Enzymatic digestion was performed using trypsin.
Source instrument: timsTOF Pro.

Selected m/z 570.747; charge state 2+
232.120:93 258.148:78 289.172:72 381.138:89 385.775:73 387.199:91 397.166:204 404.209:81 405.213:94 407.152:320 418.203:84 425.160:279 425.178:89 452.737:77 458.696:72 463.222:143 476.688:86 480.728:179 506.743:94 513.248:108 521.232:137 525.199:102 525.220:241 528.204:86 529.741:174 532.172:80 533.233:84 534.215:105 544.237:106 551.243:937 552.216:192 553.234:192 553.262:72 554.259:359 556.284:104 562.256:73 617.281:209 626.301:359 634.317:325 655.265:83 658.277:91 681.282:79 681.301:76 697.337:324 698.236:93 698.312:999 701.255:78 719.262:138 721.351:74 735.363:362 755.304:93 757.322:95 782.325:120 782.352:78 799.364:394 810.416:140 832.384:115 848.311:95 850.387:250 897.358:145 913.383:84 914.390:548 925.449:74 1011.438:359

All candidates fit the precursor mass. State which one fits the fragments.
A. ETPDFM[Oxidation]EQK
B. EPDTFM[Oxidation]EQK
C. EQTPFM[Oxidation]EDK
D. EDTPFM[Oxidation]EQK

B.

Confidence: 99%
Peak assignments: 258.148 = y2-17 | 404.209 = y3 | 425.160 = b4-18 | 525.199 = int TFM[Oxidation]E | 533.233 = y4-18 | 534.215 = y4-17 | 551.243 = y4 | 634.317 = y5-64 | 681.301 = y5-17 | 698.312 = y5 | 719.262 = b6-18 | 735.363 = y6-64 | 782.352 = y6-17 | 799.364 = y6 | 848.311 = b7-18 | 850.387 = y7-64 | 897.358 = y7-17 | 914.390 = y7 | 1011.438 = y8